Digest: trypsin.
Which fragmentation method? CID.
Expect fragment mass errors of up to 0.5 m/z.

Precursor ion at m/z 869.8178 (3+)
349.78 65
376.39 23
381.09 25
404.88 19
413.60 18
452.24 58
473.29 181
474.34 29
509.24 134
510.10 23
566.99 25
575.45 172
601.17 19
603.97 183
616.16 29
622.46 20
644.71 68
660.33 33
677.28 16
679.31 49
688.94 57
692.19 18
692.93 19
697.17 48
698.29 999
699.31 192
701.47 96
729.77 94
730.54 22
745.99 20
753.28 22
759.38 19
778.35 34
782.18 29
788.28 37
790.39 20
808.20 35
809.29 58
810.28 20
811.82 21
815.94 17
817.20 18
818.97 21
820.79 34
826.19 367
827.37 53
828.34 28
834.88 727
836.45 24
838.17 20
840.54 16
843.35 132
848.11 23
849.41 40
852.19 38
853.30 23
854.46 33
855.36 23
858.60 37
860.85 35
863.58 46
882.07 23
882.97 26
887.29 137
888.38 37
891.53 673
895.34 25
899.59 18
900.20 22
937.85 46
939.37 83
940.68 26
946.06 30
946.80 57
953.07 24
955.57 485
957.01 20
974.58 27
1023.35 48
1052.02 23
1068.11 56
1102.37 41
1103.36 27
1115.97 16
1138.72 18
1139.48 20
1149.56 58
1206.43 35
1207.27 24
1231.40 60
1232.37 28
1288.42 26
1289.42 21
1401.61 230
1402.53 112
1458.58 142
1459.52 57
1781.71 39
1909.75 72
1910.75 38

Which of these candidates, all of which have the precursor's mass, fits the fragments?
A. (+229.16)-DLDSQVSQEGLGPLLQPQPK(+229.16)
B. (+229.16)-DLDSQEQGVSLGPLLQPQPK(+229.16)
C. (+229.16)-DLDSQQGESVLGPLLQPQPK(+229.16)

It's A: (+229.16)-DLDSQVSQEGLGPLLQPQPK(+229.16).

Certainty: very strong
Assigned peaks:
* 473.29 = y2
* 474.34 = y2 isotope
* 575.45 = y8^2
* 603.97 = y9^2
* 644.71 = b10^2
* 688.94 = y11^2
* 698.29 = y4
* 699.31 = y4 isotope
* 701.47 = b11^2
* 729.77 = b12^2
* 753.28 = y12^2
* 778.35 = b13^2
* 788.28 = b5
* 809.29 = y5-17
* 810.28 = y5-17 isotope
* 826.19 = y5 or b14-18^2
* 834.88 = b14^2
* 860.85 = y14^2
* 887.29 = b6
* 888.38 = b6 isotope
* 891.53 = b15^2
* 939.37 = y6
* 955.57 = b16^2
* 974.58 = y16^2
* 1068.11 = b18^2
* 1102.37 = b8
* 1103.36 = b8 isotope
* 1149.56 = y8
* 1231.40 = b9
* 1232.37 = b9 isotope
* 1288.42 = b10
* 1289.42 = b10 isotope
* 1401.61 = b11
* 1402.53 = b11 isotope
* 1458.58 = b12
* 1459.52 = b12 isotope
* 1781.71 = b15
* 1909.75 = b16
* 1910.75 = b16 isotope